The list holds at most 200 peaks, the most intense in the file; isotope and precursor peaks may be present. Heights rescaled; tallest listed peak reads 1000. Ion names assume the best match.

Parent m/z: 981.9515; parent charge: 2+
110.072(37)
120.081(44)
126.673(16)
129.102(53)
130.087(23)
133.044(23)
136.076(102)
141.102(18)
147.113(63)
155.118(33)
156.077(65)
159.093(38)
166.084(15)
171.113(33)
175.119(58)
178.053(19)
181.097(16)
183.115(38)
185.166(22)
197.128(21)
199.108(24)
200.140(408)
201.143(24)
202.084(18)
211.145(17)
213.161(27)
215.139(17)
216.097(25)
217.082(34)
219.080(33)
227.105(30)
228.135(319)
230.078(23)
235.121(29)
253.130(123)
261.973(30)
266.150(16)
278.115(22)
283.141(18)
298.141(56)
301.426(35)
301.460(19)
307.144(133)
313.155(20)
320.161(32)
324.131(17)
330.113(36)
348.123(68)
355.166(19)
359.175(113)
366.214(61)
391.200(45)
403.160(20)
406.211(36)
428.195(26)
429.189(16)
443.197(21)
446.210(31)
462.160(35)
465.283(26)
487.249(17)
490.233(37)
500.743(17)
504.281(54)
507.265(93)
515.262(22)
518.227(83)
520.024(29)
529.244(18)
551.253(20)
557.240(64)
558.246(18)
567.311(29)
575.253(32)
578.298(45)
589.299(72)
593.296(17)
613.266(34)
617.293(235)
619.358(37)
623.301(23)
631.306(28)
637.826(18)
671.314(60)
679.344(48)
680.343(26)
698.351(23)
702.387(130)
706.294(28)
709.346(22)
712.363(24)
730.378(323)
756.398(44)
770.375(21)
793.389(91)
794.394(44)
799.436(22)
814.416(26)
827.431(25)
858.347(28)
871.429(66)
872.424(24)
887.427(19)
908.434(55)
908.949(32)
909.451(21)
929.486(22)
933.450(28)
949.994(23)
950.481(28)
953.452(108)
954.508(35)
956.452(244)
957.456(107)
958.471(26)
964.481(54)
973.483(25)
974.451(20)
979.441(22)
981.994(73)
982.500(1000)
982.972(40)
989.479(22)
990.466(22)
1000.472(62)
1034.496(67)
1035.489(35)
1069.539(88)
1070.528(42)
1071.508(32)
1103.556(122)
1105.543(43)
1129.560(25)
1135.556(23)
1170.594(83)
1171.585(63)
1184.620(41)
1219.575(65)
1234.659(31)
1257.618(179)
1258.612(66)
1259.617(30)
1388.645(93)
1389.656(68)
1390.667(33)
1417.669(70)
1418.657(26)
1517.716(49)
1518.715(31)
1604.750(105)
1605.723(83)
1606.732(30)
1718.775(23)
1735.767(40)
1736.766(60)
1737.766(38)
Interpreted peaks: 147.113 = y1; 307.144 = y2; 406.211 = y3; 507.265 = y4; 578.298 = y5; 679.344 = y6; 793.389 = y7; 956.452 = y8; 1069.539 = y9; 1170.594 = y10; 1257.618 = y11; 1388.645 = y12; 1517.716 = y13; 1604.750 = y14; 1735.767 = y15; 228.135 = b2; 359.175 = b3; 446.210 = b4; 575.253 = b5; 706.294 = b6; 129.102 = y1-H2O; 130.087 = y1-NH3; 490.233 = y4-NH3; 1718.775 = y15-NH3; 428.195 = b4-H2O; 429.189 = b4-NH3; 557.240 = b5-H2O; 200.140 = a2; 197.128 = internal-TI-H2O; 215.139 = internal-TI; 216.097 = internal-NT; 217.082 = internal-SE; 219.080 = internal-MS; 278.115 = internal-YN; 330.113 = internal-MSE-H2O; 348.123 = internal-MSE; 391.200 = internal-IYN; 133.044 = imm. C(cam); 136.076 = imm. Y; 201.143 = a2 M+1; 558.246 = b5-H2O M+1; 680.343 = y6 M+1; 794.394 = y7 M+1; 957.456 = y8 M+1; 1258.612 = y11 M+1; 1259.617 = y11 M+2; 1389.656 = y12 M+1; 1390.667 = y12 M+2; 1518.715 = y13 M+1; 1736.766 = y15 M+1; 1737.766 = y15 M+2
Suggested sequence: NIMSEMSTIYNTATVC[Carbamidomethyl]K
Match confidence: 99%
Close rivals: none
Explained intensity: 40% | Cleavages seen: 15 of 16 | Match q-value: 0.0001 | From protein: Angiotensin-converting enzyme (ace2, E7F9E5) | Residues: 117-133 | Neutral mass: 1961.888 Da

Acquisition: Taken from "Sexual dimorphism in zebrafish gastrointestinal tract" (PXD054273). Sample source (organism): Danio rerio. Label-free proteomics of the zebrafish gastrointestinal tract to identify proteins underlying sexual dimorphism in digestion, absorption and drug metabolism. Sample details: material: gastrointestinal tract. Protease: trypsin. The spectra come from Q Exactive HF, and fragmentation was by HCD.